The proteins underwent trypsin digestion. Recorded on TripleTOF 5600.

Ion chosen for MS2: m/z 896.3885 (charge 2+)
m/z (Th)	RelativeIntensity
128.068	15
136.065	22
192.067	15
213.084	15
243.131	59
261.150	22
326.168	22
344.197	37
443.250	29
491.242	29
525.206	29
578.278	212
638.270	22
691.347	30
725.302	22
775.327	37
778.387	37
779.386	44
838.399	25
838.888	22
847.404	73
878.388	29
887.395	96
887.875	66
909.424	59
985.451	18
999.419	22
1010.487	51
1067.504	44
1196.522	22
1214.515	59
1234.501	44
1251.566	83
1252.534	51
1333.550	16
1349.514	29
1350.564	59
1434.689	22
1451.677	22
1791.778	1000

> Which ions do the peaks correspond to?
| m/z | ion |
|---|---|
| 491.242 | y4 |
| 578.278 | y5 +S |
| 778.387 | y7 +SI |
| 909.424 | y8 +M |
| 1010.487 | y9 +T |
| 1067.504 | y10 +G |
| 1234.501 | y11 +S[Phospho] |
| 1349.514 | y12 +D |
| 775.327 | y14^2+ +TV |
| 243.131 | b2 +LE |
| 443.250 | b4 +TV |
| 1214.515 | b11 |
| 1251.566 | y12-H3PO4 |
| 1451.677 | y14-H3PO4 |
| 326.168 | b3-H2O |
| 847.404 | parent-H3PO4^2+ |
| 887.395 | parent-H2O^2+ |
| 887.875 | parent-NH3^2+ |
| 1791.778 | parent |

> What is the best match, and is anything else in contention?
LETVDS[Phospho]GTMSISTENK, probability 99%

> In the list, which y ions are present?
y4, y5, y7, y8, y9, y10, y11, y12 and y14.

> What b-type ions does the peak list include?
b2, b4 and b11.

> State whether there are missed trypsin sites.
Count: 0.

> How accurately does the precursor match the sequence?
The calculated m/z equals 896.3895; accordingly, the error equals -1.2 ppm.